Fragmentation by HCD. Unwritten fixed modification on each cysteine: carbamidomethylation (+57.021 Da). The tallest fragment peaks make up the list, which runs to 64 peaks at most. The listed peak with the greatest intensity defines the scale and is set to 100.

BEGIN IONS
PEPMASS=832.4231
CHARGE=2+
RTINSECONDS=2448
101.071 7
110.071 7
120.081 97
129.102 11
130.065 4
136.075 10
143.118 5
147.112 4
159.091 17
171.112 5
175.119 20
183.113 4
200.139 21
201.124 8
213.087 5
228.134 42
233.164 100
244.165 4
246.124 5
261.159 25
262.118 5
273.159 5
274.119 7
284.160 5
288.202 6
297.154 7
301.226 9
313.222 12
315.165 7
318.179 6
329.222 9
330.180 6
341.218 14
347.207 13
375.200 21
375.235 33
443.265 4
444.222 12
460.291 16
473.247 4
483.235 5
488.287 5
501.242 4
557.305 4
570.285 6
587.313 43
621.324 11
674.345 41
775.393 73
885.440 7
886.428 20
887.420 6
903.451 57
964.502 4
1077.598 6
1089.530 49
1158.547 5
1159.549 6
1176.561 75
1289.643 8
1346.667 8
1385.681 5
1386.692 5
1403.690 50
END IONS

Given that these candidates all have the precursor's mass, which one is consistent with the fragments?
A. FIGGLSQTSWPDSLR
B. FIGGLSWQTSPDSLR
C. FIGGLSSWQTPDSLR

The answer is B.

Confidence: 99%
Interpreted peaks:
233.164  a2
120.081  immonium F
1176.561  y10
775.393  y7
903.451  y8
1403.690  y13
1089.530  y9
587.313  y5
228.134  int(IGG)
674.345  y6
375.235  y3
261.159  b2
375.200  b4
175.119  y1
886.428  y8-NH3
159.091  immonium W
460.291  a5
341.218  int(IGGL)
347.207  a4
444.222  int(GLSW)
201.124  int(LS)
1346.667  y12
1289.643  y11
315.165  int(GGLS)
885.440  y8-H2O
274.119  int(SW)
101.071  immonium Q
570.285  y5-NH3
318.179  b3
1159.549  y10-H2O iso1
288.202  y2
143.118  int(IG-CO)
1386.692  y13-H2O iso1
246.124  int(SW-CO)
171.112  int(IG)
1158.547  y10-H2O
1385.681  y13-H2O
488.287  b5
213.087  int(PD)
557.305  b6-H2O
183.113  int(LS-H2O)